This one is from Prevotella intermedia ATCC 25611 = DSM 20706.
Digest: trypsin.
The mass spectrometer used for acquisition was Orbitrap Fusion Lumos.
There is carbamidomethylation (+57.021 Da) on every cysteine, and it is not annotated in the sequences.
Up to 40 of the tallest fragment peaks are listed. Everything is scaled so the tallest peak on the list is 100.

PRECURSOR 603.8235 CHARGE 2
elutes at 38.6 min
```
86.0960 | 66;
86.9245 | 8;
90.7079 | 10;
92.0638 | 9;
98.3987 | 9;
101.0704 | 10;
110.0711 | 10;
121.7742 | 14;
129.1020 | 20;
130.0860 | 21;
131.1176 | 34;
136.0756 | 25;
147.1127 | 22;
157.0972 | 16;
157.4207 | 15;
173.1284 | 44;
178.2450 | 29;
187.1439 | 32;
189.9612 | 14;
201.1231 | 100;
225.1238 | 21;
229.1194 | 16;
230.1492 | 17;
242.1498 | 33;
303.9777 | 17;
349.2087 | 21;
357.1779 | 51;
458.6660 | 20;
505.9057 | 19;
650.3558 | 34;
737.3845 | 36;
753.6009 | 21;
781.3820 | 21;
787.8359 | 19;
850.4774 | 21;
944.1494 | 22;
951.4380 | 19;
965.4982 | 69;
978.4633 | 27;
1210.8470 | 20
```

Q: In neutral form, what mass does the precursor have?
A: It is 1205.632 Da, since (m/z − 1.00728) × 2 gives that value.

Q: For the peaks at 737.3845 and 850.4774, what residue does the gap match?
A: Subtraction gives 113.0929, which matches the residue mass of leucine or isoleucine (L/I) (113.0841).

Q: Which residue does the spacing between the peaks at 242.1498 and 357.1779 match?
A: The peaks are 115.0281 apart, matching aspartate (D) with residue mass 115.0269.

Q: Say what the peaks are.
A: 147.1127 [y1 +K], 349.2087 [y3 +TT], 650.3558 [y6 +GLM], 737.3845 [y7 +S], 850.4774 [y8 +L], 965.4982 [y9 +D], 242.1498 [b2 +LQ], 357.1779 [b3 +D], 129.1020 [y1-H2O], 130.0860 [y1-NH3], 230.1492 [y2-H2O], 225.1238 [b2-NH3], 86.0960 [imm L/I], 101.0704 [imm Q]

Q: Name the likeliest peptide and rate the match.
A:
1. LQDLSGLMTTK (confidence 99%)